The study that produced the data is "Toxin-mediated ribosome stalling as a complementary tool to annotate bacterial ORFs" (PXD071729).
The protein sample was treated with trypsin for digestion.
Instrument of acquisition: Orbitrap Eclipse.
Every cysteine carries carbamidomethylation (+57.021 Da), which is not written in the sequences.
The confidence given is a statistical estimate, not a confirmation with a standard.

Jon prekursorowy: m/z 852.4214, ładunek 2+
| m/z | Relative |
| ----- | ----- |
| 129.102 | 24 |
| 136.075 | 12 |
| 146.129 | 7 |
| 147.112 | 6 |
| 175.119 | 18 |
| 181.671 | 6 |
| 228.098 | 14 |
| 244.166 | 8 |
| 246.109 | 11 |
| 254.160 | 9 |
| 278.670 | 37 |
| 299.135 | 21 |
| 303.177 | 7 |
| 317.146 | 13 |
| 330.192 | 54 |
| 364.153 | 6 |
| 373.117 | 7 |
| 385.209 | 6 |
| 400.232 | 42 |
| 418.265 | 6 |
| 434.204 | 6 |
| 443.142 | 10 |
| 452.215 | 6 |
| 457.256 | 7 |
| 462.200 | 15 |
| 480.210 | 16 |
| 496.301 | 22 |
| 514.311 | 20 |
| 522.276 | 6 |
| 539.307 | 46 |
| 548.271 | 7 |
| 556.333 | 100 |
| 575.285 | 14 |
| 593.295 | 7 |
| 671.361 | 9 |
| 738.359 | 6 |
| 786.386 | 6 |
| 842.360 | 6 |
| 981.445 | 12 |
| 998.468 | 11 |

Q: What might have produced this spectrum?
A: SGTAYLLPDDDPRQR
Confidence: 0.99

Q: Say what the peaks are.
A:
136.075,imm(Y)
175.119,y1
228.098,b3-H2O
246.109,b3
254.160,int. PR
299.135,b4-H2O
303.177,y2
317.146,b4
443.142,int. PDDD
452.215,a5
462.200,b5-H2O
480.210,b5
539.307,y4-NH3
556.333,y4
575.285,b6-H2O
593.295,b6
671.361,y5
786.386,y6
981.445,y8-NH3
998.468,y8

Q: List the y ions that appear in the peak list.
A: y1, y2, y4, y5, y6 and y8.

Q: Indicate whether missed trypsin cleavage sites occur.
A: Yes: after R13 (1 in all).

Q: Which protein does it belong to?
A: Conserved protein (Rv1871c, P95144), residues 88 to 102.